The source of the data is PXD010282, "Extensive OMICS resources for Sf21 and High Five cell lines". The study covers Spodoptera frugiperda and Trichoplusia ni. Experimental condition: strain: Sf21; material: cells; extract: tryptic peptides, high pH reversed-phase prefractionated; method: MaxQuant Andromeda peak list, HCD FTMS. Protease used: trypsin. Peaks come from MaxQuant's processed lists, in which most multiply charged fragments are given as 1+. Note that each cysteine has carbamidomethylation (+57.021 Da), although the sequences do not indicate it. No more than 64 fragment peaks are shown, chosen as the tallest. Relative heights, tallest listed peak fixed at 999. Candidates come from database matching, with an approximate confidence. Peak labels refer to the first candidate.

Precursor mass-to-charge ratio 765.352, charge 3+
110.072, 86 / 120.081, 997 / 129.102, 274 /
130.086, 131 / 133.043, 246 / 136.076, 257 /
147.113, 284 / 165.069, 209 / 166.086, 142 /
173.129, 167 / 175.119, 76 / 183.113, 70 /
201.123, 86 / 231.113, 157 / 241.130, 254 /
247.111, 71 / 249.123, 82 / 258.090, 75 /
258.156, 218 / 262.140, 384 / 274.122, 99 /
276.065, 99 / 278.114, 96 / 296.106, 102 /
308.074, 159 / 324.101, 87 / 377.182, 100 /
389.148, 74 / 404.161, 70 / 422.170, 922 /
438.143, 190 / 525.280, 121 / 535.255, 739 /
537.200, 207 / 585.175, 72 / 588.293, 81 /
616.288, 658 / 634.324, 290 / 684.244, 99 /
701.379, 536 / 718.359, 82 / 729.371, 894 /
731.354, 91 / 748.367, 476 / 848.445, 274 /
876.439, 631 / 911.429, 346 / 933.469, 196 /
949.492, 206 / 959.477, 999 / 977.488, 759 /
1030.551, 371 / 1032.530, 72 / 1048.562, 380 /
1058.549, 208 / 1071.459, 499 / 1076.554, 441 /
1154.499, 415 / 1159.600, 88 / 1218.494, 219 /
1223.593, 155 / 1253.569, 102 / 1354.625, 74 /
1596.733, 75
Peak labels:
mz,ion
147.113,y1
262.140,y2
422.170,y3
535.255,y4
634.324,y5
748.367,y6
911.429,y7
1071.459,y8
1218.494,y9
258.156,b2
616.288,b5
729.371,b6
876.439,b7
977.488,b8
1076.554,b9
1223.593,b10
129.102,y1-18
130.086,y1-17
404.161,y3-18
1154.499,y9-64
1253.569,y10-64
241.130,b2-17
959.477,b8-18
1058.549,b9-18
1159.600,b10-64
1596.733,b13-64
588.293,a5
701.379,a6
848.445,a7
949.492,a8
1048.562,a9
173.129,int TV-28
183.113,int TV-18
201.123,int TV
231.113,int FT-18
247.111,int VM(ox)
249.123,int FT
274.122,int CI
276.065,int CD
278.114,int YN
296.106,int CY-28
308.074,int M(ox)C
324.101,int CY
377.182,int YNV
389.148,int LCD
438.143,int CYN
120.081,F immonium
133.043,C(cam) immonium
136.076,Y immonium
Putative peptide: TRPTCIFTVM(ox)CYNVLCDK (prob. 99%)
Mods: oxidation on M10; Elemental formula: C97H156N26O30S4; Calculated mass: 2293.0364 Da; Share of listed intensity explained: 88%; Bonds covered: 14 of 17; Neutral mass: 2293.034 Da